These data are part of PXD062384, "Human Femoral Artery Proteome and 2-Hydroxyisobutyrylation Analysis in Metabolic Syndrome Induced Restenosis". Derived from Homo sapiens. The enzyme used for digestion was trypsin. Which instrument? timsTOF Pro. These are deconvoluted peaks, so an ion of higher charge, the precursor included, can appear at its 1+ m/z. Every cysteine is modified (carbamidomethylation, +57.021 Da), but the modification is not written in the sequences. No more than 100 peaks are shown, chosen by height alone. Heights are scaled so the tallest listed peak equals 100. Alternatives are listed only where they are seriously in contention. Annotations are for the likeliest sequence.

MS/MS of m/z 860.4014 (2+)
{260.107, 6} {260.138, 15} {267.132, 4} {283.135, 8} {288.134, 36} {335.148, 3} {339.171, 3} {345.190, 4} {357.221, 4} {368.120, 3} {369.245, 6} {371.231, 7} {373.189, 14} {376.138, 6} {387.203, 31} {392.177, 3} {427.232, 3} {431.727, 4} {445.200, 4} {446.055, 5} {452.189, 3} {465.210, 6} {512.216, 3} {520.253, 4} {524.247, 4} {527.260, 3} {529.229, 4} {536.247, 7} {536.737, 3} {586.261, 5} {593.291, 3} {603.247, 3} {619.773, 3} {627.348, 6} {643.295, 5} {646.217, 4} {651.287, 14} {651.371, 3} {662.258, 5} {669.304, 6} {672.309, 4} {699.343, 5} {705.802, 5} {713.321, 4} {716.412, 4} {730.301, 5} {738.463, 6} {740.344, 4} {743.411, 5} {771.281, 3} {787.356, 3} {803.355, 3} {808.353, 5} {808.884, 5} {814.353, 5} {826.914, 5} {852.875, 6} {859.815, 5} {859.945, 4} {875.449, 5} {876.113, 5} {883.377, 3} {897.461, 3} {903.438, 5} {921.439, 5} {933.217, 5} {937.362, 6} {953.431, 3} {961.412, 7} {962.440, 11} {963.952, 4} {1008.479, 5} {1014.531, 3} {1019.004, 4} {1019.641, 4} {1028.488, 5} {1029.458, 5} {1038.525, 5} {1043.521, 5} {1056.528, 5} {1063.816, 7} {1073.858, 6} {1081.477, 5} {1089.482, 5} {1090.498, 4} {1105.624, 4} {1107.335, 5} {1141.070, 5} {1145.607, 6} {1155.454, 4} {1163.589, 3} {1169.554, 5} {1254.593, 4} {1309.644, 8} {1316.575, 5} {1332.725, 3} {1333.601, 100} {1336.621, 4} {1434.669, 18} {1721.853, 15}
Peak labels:
mz,ion
1333.601,y10
288.134,b2
387.203,b3
260.138,a2
373.189,int PFQ
651.287,y5
961.412,y7
1316.575,y10-NH3
814.353,y6
1089.482,y8
520.253,int PFQF
445.200,y3-H2O
536.737,y8-NH3++
335.148,y2
Matches: {"TWVPFQFYSTQCR": "99%"}
Formula: C80H110N20O21S | Monoisotopic mass: 1718.7875 Da | Mass error: +0.4 ppm | Explained intensity: 37% | Bonds covered: 7 of 12 | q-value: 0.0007 | Protein: Netrin-1 (NTN1, O95631) | Taxon: Homo sapiens | Neutral mass: 1718.788 Da